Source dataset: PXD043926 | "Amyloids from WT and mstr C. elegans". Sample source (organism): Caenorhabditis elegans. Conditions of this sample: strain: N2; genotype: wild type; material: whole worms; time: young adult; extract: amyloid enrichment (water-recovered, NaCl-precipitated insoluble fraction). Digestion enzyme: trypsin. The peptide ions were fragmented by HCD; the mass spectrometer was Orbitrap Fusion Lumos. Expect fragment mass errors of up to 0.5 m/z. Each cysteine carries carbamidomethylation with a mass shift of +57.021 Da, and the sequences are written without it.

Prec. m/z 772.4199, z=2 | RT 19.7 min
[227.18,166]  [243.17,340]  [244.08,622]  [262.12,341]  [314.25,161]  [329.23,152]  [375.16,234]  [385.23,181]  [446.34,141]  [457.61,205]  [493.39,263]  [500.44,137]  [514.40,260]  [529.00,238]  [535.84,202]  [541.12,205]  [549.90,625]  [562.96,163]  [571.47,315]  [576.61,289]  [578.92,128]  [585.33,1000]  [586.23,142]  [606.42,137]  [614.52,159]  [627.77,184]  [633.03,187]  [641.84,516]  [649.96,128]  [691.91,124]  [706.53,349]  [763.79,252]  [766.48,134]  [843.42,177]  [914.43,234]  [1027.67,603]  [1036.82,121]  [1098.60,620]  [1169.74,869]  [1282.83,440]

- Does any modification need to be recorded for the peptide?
  No, there is none to report.

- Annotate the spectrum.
  262.12 [y2], 375.16 [y3], 446.34 [y4], 329.23 [b3], 843.42 [b7], 914.43 [b8], 1027.67 [b9], 514.40 [b9(2+)], 1098.60 [b10], 549.90 [b10(2+)], 1169.74 [b11], 585.33 [b11(2+)], 1282.83 [b12], 641.84 [b12(2+)], 706.53 [b13(2+)], 763.79 [prec-18(2+)]

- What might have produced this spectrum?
  KTVKEQEALAALEN
P(correct): 99%
Could also be: none in contention